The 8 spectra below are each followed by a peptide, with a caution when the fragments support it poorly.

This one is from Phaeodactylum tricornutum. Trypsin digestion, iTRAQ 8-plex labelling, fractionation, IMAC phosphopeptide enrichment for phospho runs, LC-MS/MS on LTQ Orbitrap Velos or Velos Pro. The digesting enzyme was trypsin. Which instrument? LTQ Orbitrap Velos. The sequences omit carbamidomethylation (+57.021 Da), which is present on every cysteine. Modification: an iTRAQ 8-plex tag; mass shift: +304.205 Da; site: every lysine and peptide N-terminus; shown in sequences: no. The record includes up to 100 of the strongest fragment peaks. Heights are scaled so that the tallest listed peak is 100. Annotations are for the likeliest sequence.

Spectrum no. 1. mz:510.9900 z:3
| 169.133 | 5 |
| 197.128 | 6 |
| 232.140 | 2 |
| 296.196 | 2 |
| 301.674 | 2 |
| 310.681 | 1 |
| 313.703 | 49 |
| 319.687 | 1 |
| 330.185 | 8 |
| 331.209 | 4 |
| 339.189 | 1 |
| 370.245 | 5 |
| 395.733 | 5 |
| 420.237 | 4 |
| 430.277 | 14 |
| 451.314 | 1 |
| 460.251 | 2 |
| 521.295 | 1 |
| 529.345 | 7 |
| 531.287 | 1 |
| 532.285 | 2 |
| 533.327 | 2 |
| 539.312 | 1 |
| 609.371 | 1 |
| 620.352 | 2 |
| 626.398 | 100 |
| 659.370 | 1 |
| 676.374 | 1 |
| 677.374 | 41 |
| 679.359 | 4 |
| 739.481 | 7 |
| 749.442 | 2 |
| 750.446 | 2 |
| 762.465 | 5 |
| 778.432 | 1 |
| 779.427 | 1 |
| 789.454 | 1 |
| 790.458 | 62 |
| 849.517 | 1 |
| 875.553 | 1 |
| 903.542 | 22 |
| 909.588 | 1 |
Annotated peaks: 232.140 is y(2) +GR, 331.209 is y(3) +V, 430.277 is y(4) +V, 529.345 is y(5) +V, 626.398 is y(6) +P, 313.703 is y(6)++, 739.481 is y(7) +L, 370.245 is y(7)++, 909.588 is y(9) +GL, 420.237 is b(1) +D, 533.327 is b(2) +L, 620.352 is b(3) +S, 677.374 is b(4) +G, 790.458 is b(5) +L, 903.542 is b(6) +L, 609.371 is y(6)-NH3, 659.370 is b(4)-H2O, 762.465 is a(5), 875.553 is a(6), 169.133 is internal PV-CO, 197.128 is internal PV, 296.196 is internal PVV
Sequences that fit:
1. DLSGLLPVVVGR as its M+2 isotope: 0.99
Backbone bonds with an ion: 10 of 11

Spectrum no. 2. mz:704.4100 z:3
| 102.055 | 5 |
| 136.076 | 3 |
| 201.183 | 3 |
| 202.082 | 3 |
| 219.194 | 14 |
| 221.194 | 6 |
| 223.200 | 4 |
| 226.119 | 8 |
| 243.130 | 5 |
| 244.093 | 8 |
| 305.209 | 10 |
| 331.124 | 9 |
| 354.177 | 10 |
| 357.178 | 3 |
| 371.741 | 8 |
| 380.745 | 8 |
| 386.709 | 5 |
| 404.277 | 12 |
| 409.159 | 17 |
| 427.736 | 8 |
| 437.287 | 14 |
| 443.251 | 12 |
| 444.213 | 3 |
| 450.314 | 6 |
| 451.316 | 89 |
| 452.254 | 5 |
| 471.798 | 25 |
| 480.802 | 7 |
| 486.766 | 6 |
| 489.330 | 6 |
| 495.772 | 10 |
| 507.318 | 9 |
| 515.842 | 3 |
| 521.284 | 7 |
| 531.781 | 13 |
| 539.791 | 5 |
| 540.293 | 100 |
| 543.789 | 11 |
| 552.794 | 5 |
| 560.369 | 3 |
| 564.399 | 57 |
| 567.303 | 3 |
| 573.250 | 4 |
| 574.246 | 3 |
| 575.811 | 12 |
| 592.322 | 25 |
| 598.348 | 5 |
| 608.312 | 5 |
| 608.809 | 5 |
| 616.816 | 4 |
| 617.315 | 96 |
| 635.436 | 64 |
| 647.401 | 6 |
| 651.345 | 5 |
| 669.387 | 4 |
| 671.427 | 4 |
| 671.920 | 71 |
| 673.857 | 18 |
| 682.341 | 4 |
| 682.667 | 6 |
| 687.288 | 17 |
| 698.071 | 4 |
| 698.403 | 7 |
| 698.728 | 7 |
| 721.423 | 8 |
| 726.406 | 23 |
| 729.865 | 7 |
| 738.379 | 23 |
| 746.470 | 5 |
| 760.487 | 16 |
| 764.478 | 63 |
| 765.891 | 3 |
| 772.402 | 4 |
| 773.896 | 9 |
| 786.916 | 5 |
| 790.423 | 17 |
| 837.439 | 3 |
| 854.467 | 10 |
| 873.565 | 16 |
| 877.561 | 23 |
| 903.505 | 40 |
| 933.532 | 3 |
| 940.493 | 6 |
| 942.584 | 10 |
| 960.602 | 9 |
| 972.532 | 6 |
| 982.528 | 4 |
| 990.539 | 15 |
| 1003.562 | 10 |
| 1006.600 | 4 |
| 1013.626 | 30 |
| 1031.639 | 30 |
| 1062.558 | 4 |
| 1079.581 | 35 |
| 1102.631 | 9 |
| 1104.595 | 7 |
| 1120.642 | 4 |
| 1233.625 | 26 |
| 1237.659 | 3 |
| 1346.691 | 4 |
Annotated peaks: 451.316 is y(1) +K, 598.348 is y(2) +M[+15.9949], 669.387 is y(3) +A, 726.406 is y(4) +G, 854.467 is y(5) +Q, 427.736 is y(5)++, 982.528 is y(6) +Q, 1079.581 is y(7) +P, 540.293 is y(7)++, 575.811 is y(8)++ +A, 1237.659 is y(9) +S, 489.330 is b(2) +AI, 560.369 is b(3) +A, 647.401 is b(4) +S, 760.487 is b(5) +L, 873.565 is b(6) +L, 960.602 is b(7) +S, 1031.639 is b(8) +A, 837.439 is y(5)-NH3, 1062.558 is y(7)-NH3, 531.781 is y(7)-NH3++, 567.303 is y(8)-NH3++, 942.584 is b(7)-H2O, 1013.626 is b(8)-H2O, 698.071 is precursor-H2O+++, 698.403 is precursor-NH3+++, 354.177 is internal PQQ, 305.209 is cleaved tag
Sequences that fit:
1. AIASLLSAPQQGAM[+15.9949]K as its M+1 isotope: 0.99
Backbone bonds with an ion: 13 of 14

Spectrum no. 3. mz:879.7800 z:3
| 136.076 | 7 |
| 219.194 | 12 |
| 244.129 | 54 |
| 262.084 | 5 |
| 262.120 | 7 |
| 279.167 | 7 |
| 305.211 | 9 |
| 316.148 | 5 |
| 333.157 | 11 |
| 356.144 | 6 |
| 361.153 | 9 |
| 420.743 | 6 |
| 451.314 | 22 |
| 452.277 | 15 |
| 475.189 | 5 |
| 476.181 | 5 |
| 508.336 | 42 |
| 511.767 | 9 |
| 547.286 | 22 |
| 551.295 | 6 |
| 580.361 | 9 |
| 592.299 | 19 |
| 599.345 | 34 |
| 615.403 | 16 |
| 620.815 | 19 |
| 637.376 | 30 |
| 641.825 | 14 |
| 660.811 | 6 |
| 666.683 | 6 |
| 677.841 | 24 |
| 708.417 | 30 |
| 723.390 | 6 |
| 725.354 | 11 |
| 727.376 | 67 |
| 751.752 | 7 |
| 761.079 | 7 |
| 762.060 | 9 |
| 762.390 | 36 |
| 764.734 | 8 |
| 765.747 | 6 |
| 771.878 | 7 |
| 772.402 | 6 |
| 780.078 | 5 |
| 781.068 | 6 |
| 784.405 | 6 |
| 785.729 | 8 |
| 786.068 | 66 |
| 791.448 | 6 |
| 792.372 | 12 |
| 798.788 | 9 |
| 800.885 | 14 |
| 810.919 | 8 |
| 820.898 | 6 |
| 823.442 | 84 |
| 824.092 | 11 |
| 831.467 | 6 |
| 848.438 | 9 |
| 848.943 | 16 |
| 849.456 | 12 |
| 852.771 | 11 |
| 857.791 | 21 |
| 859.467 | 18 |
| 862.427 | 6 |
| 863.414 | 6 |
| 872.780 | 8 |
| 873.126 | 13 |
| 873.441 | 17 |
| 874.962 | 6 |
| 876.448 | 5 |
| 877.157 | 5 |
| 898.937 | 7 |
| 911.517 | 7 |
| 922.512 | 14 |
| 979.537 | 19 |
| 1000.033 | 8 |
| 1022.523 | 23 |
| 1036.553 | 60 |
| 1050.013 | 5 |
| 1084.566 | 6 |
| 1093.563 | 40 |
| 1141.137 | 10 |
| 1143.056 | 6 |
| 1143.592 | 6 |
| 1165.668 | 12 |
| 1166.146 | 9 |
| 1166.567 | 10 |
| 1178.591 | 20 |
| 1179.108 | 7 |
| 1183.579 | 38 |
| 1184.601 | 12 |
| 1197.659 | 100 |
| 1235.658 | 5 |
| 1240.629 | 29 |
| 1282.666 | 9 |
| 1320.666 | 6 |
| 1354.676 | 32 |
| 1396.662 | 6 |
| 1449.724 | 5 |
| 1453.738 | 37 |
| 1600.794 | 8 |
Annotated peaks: 451.314 is y(1) +K, 508.336 is y(2) +G, 637.376 is y(3) +Q[+0.9840], 708.417 is y(4) +A, 823.442 is y(5) +D, 922.512 is y(6) +V, 979.537 is y(7) +G, 1036.553 is y(8) +G, 1183.579 is y(9) +M[+15.9949], 592.299 is y(9)++, 1282.666 is y(10) +V, 641.825 is y(10)++, 772.402 is y(12)++ +FN, 452.277 is b(1) +F, 599.345 is b(2) +F, 859.467 is b(4) +PY, 1022.523 is b(5) +Y, 1093.563 is b(6) +A, 1240.629 is b(7) +F, 1354.676 is b(8) +N, 1453.738 is b(9) +V, 1600.794 is b(10) +M[+15.9949], 1166.567 is y(9)-NH3, 831.467 is a(4), 873.441 is precursor-H2O+++, 262.084 is internal M[+15.9949]GG, 262.120 is internal FN, 333.157 is internal AFN, 361.153 is internal NVM[+15.9949], 136.076 is imm Y, 305.211 is cleaved tag
Sequences that fit:
1. FFPYYAFNVM[+15.9949]GGVDAQ[+0.9840]GK as its M+1 isotope: 0.90
Backbone bonds with an ion: 16 of 17

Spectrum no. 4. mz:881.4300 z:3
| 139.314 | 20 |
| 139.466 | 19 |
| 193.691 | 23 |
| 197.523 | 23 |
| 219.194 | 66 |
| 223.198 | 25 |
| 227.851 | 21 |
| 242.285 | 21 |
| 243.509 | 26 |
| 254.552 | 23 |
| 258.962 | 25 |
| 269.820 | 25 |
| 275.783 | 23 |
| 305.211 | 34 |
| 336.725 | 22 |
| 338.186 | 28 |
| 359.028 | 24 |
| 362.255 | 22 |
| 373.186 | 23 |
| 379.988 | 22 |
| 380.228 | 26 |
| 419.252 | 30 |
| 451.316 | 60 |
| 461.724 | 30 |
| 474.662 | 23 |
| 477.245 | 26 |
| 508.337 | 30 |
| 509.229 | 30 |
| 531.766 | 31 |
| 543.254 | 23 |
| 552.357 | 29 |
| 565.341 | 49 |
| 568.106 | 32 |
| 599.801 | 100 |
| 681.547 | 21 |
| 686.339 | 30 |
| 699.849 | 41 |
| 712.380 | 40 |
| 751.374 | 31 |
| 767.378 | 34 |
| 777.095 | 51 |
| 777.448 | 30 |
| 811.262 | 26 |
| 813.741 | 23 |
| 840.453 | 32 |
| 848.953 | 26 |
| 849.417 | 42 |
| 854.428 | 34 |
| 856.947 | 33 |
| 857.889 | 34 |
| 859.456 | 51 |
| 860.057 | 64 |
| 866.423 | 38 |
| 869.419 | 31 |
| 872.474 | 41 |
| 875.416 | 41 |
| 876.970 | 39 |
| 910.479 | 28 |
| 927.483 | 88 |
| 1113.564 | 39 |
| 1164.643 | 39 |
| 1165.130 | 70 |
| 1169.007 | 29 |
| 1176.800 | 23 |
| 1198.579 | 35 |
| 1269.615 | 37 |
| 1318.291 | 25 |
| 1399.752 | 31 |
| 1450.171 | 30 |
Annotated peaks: 451.316 is y(1) +K, 840.453 is y(4) +QM[+15.9949]N, 927.483 is y(5) +S, 1113.564 is y(6) +W, 686.339 is y(8)++ +EE, 419.252 is b(1) +N, 751.374 is b(5), 1198.579 is b(9), 1269.615 is b(10) +A, 305.211 is cleaved tag
Sequences that fit:
1. NASSSYGNLAEEWSQM[+15.9949]NK as its M+2 isotope: 0.90
Backbone bonds with an ion: 8 of 17

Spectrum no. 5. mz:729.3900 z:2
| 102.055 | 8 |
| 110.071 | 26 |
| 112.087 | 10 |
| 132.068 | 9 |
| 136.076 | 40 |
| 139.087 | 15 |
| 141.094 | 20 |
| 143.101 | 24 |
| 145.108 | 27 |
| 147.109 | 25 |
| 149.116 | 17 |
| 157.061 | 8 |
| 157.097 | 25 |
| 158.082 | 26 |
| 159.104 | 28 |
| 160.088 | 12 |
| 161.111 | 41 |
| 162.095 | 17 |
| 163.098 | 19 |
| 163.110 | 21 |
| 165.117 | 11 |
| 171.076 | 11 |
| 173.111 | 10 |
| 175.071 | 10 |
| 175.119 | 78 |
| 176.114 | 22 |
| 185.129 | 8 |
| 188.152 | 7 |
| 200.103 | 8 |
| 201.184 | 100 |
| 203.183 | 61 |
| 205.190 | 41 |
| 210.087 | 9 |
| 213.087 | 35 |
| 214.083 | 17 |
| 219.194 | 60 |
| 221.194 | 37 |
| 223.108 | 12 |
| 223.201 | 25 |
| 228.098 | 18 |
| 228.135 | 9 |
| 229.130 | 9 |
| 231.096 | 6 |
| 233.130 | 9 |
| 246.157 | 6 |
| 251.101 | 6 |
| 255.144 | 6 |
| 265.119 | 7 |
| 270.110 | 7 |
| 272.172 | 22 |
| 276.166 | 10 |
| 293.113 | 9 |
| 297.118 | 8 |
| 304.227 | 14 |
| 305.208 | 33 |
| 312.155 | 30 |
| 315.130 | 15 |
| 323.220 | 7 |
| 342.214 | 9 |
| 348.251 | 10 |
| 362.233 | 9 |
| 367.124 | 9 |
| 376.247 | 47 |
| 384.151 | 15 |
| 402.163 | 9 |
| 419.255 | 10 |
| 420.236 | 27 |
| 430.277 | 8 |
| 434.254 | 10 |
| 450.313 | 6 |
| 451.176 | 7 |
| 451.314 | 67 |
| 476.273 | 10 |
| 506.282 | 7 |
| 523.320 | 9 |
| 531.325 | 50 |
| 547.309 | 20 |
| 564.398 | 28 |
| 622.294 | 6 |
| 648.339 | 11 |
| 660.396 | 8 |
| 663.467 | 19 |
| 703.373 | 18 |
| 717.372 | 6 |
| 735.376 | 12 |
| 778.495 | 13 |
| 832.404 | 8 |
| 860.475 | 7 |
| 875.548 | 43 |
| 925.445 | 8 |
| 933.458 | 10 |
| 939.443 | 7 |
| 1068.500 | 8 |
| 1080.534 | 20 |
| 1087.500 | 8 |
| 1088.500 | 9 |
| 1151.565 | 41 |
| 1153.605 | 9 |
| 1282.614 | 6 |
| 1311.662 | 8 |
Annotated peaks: 175.119 is y(1) +R, 246.157 is y(2) +A, 430.277 is y(4) +AL, 531.325 is y(5) +T, 703.373 is y(7) +GD, 832.404 is y(8) +E, 933.458 is y(9) +T, 1080.534 is y(10) +F, 376.247 is b(1) +A, 523.320 is b(2) +F, 925.445 is b(6), 229.130 is y(2)-NH3, 342.214 is y(3)-NH3, 348.251 is a(1), 102.055 is imm E, 112.087 is imm R-NH3
Sequences that fit:
1. AFTEGDTALAR as its M+2 isotope: 0.99
Backbone bonds with an ion: 8 of 10

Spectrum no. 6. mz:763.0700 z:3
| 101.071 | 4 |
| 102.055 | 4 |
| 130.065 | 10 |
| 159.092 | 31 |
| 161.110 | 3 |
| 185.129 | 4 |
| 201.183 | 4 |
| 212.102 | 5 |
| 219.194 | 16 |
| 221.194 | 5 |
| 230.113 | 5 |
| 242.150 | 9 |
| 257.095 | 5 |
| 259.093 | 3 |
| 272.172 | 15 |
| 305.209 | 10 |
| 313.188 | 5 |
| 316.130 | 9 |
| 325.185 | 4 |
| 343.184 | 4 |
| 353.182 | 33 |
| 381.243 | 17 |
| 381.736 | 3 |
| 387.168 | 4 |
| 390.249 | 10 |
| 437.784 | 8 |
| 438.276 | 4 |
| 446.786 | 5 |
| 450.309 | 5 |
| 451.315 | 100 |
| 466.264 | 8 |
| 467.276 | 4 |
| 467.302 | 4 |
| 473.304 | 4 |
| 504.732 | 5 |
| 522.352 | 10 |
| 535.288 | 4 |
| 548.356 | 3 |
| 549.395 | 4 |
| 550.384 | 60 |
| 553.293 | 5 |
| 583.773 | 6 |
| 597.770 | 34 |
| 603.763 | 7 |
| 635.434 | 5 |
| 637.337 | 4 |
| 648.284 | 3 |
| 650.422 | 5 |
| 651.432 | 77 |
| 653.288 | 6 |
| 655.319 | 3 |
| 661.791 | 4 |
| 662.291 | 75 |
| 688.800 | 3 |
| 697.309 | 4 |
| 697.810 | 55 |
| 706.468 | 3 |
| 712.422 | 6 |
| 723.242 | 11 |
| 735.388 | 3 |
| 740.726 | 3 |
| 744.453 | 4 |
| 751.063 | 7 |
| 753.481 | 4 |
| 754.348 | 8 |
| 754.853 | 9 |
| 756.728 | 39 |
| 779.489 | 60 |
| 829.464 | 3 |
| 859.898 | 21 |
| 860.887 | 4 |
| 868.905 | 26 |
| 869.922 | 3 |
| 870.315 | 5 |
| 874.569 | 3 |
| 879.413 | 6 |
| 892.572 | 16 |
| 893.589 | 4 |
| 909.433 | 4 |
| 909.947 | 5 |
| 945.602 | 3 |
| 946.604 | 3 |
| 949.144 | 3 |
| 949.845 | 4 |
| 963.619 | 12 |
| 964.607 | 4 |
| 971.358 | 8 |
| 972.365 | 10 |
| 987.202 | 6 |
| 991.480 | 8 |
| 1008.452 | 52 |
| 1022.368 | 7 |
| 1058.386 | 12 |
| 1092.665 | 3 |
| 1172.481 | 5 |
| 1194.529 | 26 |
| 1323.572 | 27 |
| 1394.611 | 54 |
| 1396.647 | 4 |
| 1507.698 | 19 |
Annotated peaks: 451.315 is y(1) +K, 550.384 is y(2) +V, 651.432 is y(3) +T, 779.489 is y(4) +Q, 390.249 is y(4)++, 892.572 is y(5) +L, 446.786 is y(5)++, 963.619 is y(6) +A, 879.413 is b(5), 1008.452 is b(6) +E, 1194.529 is b(7) +W, 1323.572 is b(8) +E, 1394.611 is b(9) +A, 1507.698 is b(10) +L, 381.243 is y(4)-H2O++, 381.736 is y(4)-NH3++, 874.569 is y(5)-H2O, 437.784 is y(5)-H2O++, 438.276 is y(5)-NH3++, 945.602 is y(6)-H2O, 473.304 is y(6)-H2O++, 756.728 is precursor-H2O+++, 185.129 is internal AL, 212.102 is internal QT-H2O, 230.113 is internal QT, 242.150 is internal LQ, 313.188 is internal ALQ, 316.130 is internal WE, 101.071 is imm Q, 102.055 is imm E, 159.092 is imm W, 305.209 is cleaved tag, 946.604 is y(6)-H2O M+1
Sequences that fit:
1. SGWEDEWEALQTVK as its M+1 isotope: 0.99
Backbone bonds with an ion: 9 of 13

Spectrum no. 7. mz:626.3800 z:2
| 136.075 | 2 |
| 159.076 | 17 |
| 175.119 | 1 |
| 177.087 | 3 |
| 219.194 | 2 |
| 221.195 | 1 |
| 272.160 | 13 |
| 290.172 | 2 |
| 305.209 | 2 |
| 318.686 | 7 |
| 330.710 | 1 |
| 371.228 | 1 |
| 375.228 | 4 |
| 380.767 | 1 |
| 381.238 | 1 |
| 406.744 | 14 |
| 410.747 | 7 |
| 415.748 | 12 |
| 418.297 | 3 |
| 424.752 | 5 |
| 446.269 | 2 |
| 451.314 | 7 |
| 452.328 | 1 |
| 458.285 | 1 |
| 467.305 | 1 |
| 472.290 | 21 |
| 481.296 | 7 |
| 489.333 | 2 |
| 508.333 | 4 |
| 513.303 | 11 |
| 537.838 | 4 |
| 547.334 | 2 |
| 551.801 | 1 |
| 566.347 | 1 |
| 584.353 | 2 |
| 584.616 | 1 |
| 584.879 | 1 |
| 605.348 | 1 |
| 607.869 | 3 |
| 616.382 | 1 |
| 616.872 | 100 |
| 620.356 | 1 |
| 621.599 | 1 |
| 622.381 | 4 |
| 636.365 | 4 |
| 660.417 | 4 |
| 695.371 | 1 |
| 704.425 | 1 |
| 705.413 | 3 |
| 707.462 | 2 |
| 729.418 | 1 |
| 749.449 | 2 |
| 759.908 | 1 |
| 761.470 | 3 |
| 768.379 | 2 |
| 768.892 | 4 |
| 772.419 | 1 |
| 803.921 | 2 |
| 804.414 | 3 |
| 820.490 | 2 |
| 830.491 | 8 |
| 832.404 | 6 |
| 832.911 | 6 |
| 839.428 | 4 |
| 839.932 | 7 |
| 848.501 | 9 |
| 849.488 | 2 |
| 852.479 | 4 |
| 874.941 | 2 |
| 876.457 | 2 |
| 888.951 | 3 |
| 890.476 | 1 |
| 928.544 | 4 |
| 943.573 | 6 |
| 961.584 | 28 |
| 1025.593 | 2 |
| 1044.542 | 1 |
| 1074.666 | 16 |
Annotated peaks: 177.087 is y(2) +GT, 290.172 is y(3) +L, 704.425 is y(7), 547.334 is b(2) +EL, 660.417 is b(3) +I, 761.470 is b(4) +T, 848.501 is b(5) +S, 961.584 is b(6) +L, 1074.666 is b(7) +L, 159.076 is y(2)-H2O, 272.160 is y(3)-H2O, 830.491 is b(5)-H2O, 943.573 is b(6)-H2O, 616.872 is precursor-H2O++, 371.228 is internal SLLG
Sequences that fit:
1. ELITSLLGT as its M+1 isotope: 0.98
Backbone bonds with an ion: 6 of 8

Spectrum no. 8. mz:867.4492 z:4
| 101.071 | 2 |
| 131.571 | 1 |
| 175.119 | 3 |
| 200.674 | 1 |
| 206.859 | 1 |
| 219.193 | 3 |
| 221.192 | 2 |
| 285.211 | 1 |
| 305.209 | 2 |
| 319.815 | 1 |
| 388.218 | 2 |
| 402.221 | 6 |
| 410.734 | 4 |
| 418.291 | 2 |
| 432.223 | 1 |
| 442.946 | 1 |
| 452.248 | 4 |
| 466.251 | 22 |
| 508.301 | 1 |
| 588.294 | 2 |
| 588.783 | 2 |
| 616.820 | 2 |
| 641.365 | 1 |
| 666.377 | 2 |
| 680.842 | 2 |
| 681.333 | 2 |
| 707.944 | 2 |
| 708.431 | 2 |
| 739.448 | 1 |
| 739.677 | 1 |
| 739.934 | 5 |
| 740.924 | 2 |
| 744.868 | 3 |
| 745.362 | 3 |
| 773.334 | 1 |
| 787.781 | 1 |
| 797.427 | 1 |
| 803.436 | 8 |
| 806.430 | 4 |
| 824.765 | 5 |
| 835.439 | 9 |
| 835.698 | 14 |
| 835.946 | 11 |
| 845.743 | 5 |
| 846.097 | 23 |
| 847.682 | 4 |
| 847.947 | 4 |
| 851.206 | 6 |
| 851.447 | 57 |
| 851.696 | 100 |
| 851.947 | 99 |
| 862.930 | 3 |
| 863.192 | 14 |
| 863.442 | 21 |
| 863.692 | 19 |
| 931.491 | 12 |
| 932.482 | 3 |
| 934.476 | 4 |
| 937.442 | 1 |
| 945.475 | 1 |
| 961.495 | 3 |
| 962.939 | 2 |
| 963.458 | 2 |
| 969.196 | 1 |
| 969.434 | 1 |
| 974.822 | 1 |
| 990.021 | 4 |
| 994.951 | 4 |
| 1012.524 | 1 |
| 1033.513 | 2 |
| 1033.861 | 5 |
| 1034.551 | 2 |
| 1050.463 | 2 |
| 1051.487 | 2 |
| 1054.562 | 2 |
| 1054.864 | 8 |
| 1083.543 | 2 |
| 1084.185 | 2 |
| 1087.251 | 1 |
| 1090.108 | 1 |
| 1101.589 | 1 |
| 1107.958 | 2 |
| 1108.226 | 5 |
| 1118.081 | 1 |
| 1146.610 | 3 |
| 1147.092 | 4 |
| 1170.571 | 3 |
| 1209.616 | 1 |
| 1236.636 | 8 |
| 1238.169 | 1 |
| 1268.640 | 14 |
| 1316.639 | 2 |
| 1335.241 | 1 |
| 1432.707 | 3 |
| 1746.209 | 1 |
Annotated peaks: 175.119 is y(1) +R, 739.934 is y(10)++, 990.021 is y(15)++, 1118.081 is y(18)++ +GAQ, 1146.610 is y(19)++ +G, 588.294 is b(7)++, 680.842 is b(10)++ +GGA, 744.868 is b(11)++ +Q, 937.442 is b(15)++, 994.951 is b(16)++ +D, 1051.487 is b(17)++ +I, 851.447 is precursor-CH4SO++++, 862.930 is precursor-H2O++++, 863.192 is precursor-NH3++++, 101.071 is imm Q, 305.209 is cleaved tag, 851.696 is precursor-CH4SO++++ M+1, 851.947 is precursor-CH4SO++++ M+2, 863.442 is precursor-NH3++++ M+1, 863.692 is precursor-NH3++++ M+2
Sequences that fit:
1. TM[+31.9898]IHQPMGGAQGQAEDIKVEAAQIM[+15.9949]R: 0.20
2. TMIHQPM[+31.9898]GGAQGQAEDIKVEAAQIM[+15.9949]R: 0.15
The fragments leave the site open.